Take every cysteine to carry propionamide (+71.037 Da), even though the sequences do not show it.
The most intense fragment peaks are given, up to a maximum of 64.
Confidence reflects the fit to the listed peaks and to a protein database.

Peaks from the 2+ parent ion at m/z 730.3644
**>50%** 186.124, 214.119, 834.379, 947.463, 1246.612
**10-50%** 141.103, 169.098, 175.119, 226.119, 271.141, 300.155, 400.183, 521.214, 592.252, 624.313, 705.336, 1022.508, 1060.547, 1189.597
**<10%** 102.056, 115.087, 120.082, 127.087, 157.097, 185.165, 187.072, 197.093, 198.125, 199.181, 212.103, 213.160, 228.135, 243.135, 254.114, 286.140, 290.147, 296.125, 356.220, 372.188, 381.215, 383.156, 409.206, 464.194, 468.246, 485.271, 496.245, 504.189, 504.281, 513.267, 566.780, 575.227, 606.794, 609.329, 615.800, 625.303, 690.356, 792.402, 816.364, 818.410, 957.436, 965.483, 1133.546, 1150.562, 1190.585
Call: NVGEIIELAGCDR, 0.99
Mass error: +0.4 ppm; Matched intensity: 78%; Backbone bonds with an ion: 11 of 12; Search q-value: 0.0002; Order taken from the database: N1-V2
Interpreted peaks: 175.12: y1; 290.15: y2; 464.19: y3; 521.21: y4; 592.25: y5; 705.34: y6; 834.38: y7; 947.46: y8; 1060.55: y9; 1189.60: y10; 1246.61: y11; 214.12: b2; 271.14: b3; 400.18: b4; 513.27: b5; 504.19: y4-NH3; 575.23: y5-NH3; 816.36: y7-H2O; 197.09: b2-NH3; 254.11: b3-NH3; 383.16: b4-NH3; 496.25: b5-NH3; 609.33: b6-NH3; 186.12: a2; 372.19: a4; 485.27: a5; 157.10: internal-VG; 187.07: internal-GE; 243.14: internal-EI; 286.14: internal-VGE; 300.16: internal-GEI; 356.22: internal-EII; 102.06: immonium E
Probable co-eluting peptide: IVPQGFQWTVER (2+, m/z 730.39): 213.16: b2; 504.28: y4; 690.36: y5; 965.48: y7; 1022.51: y8; 1150.56: y9

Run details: Proteins were subjected to digestion with trypsin. The spectra were recorded on Q Exactive.